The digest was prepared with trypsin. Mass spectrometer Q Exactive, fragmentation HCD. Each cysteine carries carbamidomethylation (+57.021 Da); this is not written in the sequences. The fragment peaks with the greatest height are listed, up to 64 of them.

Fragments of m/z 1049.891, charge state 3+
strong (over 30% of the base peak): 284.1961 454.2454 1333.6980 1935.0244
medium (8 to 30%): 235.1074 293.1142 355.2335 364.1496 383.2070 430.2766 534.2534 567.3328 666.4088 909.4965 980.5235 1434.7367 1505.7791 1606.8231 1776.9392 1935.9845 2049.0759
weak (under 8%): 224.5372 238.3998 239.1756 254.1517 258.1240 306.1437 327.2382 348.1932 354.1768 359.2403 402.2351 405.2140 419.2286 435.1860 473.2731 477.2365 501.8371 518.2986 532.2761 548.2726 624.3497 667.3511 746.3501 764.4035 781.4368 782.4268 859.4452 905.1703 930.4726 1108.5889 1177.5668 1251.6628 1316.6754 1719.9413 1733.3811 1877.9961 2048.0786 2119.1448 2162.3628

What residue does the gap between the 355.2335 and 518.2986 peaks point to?
The peaks are 163.0651 apart, matching tyrosine (Y) with residue mass 163.0633.

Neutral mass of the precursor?
Evaluating 3 × (m/z − 1.00728) gives 3146.651 Da.

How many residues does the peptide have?
Its length is 30 residues.

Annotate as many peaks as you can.
1333.6980  y12
1935.0244  y19
284.1961  b3
454.2454  int PVWA
1606.8231  y15
666.4088  y6
567.3328  y5
1505.7791  y14
1434.7367  y13
355.2335  b4
980.5235  y9
1776.9392  y17
383.2070  int PVW
909.4965  y8
364.1496  int AYE
235.1074  int AY
2049.0759  y20 iso1
293.1142  int YE
430.2766  y4
258.1240  int WA
667.3511  y12²⁺
2048.0786  y20
1877.9961  y18
764.4035  y7-NH3
624.3497  int PVWAIG
477.2365  int IAYE
1719.9413  y16
1316.6754  y12-NH3
1108.5889  y10
930.4726  y18-H2O²⁺
359.2403  y3
2119.1448  y21
327.2382  a4
354.1768  int PQQ
781.4368  y7
518.2986  b5
348.1932  int IAY

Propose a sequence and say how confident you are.
AVIAYEPVWAIGTGLTATPQQAQDVHAAIR (secure, 99%)

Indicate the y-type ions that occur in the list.
y3, y4, y5, y6, y7, y8, y9, y10, y12, y13, y14, y15, y16, y17, y18, y19, y20 and y21.